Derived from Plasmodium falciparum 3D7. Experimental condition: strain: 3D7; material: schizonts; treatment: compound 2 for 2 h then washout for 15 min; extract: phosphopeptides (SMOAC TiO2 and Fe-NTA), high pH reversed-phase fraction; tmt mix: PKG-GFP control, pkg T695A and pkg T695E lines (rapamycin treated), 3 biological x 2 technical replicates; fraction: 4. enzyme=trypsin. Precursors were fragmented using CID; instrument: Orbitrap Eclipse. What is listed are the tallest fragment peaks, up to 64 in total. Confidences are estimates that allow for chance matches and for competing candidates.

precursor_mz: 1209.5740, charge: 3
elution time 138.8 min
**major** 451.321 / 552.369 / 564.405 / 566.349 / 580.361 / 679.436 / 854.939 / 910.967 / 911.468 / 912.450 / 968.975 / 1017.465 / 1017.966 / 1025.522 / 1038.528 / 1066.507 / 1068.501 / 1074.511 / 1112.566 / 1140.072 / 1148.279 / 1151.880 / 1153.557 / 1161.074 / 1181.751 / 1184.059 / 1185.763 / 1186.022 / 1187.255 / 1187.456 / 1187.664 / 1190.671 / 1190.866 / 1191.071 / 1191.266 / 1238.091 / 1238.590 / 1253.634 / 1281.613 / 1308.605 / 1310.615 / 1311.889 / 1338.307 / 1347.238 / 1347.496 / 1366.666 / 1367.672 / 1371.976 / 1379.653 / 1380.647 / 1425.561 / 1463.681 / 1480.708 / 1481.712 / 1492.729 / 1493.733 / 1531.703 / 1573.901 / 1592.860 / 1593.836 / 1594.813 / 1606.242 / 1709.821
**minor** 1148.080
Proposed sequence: [TMTpro]-DM[Oxidation]QEEINQALS[Phospho]FNLINNVDDDEIDK[TMTpro]
Estimated probability: 99%
Formula: C138[13C]14H243N34[15N]4O59PS; Theoretical neutral mass: 3625.6992 Da; Precursor error: +0.3 ppm; Explained intensity: 34%; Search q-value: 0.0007; Source protein: Vacuolar-sorting protein SNF7, putative (PF3D7_1243500, A0A144A0N0); Protein's organism: Plasmodium falciparum; Order taken from the database: D1-I6, N7-Q8, S11-F12, N13-I15, N17-V18, D20-E22
Fragment assignments:
y1 451.321
y2 566.349
y3 679.436
y13++ 910.967
y13++ 13C 911.468
y6 1038.528
b6 1066.507
y7 1153.557
b8 1308.605
y9 1366.666
y9 13C 1367.672
b9 1379.653
y10-NH3 1463.681
y10 1480.708
y10 13C 1481.712
b10 1492.729
b10 13C 1493.733